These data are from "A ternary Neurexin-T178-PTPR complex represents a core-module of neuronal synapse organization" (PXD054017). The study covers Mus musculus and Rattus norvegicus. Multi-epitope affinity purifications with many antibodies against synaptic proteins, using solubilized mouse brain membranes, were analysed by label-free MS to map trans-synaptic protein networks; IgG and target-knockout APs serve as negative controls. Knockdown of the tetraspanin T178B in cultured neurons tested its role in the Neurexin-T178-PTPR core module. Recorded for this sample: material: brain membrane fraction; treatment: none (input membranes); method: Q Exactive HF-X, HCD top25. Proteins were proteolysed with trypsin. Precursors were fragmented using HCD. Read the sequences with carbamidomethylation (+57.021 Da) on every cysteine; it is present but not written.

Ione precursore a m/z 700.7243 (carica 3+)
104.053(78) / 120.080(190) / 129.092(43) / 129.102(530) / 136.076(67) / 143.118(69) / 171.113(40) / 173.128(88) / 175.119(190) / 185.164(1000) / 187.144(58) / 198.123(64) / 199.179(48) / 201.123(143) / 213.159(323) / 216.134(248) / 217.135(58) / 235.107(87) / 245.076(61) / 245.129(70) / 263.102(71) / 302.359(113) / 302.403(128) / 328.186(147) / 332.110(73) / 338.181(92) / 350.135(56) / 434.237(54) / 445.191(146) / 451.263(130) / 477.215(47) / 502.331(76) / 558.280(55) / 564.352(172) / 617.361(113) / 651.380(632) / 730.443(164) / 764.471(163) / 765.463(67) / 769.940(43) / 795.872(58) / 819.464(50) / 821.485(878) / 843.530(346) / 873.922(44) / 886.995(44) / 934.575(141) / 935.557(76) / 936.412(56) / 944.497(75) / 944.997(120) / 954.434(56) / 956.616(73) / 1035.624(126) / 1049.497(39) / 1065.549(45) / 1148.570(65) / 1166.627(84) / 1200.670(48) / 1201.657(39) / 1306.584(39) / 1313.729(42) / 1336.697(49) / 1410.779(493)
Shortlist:
- VIDFSKPFMTLGISILYR: 0.99
Chemical formula: C100H158N22O25S | Monoisotopic mass: 2099.1489 Da | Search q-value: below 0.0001
Fragment assignments: [(104.053, "imm(M)"), (120.080, "imm(F)"), (136.076, "imm(Y)"), (143.118, "internal LG-28"), (171.113, "internal LG"), (175.119, "y1"), (185.164, "a2"), (198.123, "internal SK-18"), (213.159, "b2"), (216.134, "internal SK"), (217.135, "internal PF-28"), (235.107, "internal FS"), (245.129, "internal PF"), (263.102, "internal DF"), (328.186, "b3"), (338.181, "y2"), (350.135, "internal DFS"), (434.237, "y3-17"), (451.263, "y3"), (477.215, "internal PFMT"), (564.352, "y4"), (651.380, "y5"), (764.471, "y6"), (765.463, "y6 13C"), (769.940, "y13^2+"), (821.485, "y7"), (886.995, "y15^2+"), (934.575, "y8"), (944.497, "y16^2+"), (944.997, "y16^2+ 13C"), (1035.624, "y9"), (1065.549, "b9"), (1148.570, "b10-18"), (1313.729, "y11"), (1336.697, "b12"), (1410.779, "y12")]
Further peaks fit a co-eluting peptide: LSDEILIDILTR, 2+, precursor 700.90. Ions: b2 201.123, b4 445.191, y4 502.331, b5 558.280, y5 617.361, y6 730.443, y7 843.530, y8 956.616, y10 1200.670